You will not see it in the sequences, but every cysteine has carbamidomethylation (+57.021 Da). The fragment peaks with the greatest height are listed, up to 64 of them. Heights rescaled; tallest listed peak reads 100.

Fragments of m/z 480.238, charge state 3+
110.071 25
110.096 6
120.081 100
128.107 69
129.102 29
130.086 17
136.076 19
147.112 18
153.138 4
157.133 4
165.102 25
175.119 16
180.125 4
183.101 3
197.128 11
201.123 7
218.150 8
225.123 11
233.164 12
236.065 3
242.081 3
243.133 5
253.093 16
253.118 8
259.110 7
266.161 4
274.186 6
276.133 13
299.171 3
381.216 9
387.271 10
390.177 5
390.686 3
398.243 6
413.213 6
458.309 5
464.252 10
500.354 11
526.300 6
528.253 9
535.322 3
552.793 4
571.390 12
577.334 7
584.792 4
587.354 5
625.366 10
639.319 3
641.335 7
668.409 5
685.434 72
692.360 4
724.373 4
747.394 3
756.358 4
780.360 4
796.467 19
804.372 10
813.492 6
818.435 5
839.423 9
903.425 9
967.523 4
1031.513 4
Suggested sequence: (ac)-LDHKFDLM(ox)YAK (confidence 0.70)
Precursor neutral mass: 1437.692 Da
Ions assigned: 120.08: Imm-F | 128.11: a1 | 129.10: y1-H2O | 110.07: Imm-H | 136.08: Imm-Y | 147.11: y1 | 130.09: y1-NH3 | 253.09: int. DH | 464.25: y4-CH4SO | 528.25: y4 | 903.43: y7 | 839.42: y7-CH4SO | 381.22: y3 | 253.12: b2-H2O | 218.15: y2 | 641.34: y5 | 577.33: y5-CH4SO | 201.12: y2-NH3 | 390.18: b3-H2O | 243.13: a2 | 266.16: int. HK | 780.36: b6-H2O | 552.79: y9-CH4SO^2+ | 584.79: y9^2+ | 967.52: y8-CH4SO | 756.36: y6 | 692.36: y6-CH4SO | 1031.51: y8 | 390.69: b6-H2O^2+

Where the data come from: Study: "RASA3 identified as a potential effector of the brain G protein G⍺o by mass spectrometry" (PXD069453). Sampled organism(s): Mus musculus. The sample: material: whole brain lysate immunoprecipitate; treatment: control IgG IP; extract: gel plug in-gel tryptic digest. Digestion enzyme: trypsin. The mass spectrometer used for acquisition was Q Exactive Plus.